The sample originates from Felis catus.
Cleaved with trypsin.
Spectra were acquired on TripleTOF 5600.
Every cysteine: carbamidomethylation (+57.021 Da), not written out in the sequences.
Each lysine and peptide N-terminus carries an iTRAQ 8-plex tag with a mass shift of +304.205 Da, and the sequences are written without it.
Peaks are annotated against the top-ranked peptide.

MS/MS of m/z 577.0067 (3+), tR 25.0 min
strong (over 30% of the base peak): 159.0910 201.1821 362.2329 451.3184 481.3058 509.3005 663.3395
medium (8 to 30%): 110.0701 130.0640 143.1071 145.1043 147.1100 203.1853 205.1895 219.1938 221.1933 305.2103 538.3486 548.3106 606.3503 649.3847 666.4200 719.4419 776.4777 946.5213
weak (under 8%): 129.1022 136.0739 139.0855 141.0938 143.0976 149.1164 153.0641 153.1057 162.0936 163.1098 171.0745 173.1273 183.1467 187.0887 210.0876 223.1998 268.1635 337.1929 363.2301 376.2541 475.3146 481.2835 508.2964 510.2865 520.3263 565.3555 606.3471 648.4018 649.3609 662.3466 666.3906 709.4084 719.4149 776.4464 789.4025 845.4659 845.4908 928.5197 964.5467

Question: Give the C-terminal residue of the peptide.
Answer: Lysine [K].

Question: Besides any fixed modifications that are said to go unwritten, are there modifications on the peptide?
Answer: No modification to report.

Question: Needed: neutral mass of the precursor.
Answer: In daltons, 1727.998, from (m/z − 1.00728) × 3.

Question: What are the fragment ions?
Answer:
mz,ion
268.1635,internal PLG
305.2103,whole tag
362.2329,b1
451.3184,y1
481.3058,a2
509.3005,b2
538.3486,y2
606.3503,b3
648.4018,y3-H2O
649.3847,y3-NH3
666.4200,y3
719.4419,b4
776.4464,b5
845.4908,b6-H2O
946.5213,b7-H2O
964.5467,b7

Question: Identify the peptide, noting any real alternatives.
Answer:
* GFPLGSTVQSK: near certain

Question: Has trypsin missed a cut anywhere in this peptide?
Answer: Zero.

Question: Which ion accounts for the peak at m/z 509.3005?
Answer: m/z 509.3005, ion b2, the first 2 residues (GF), charge 1+.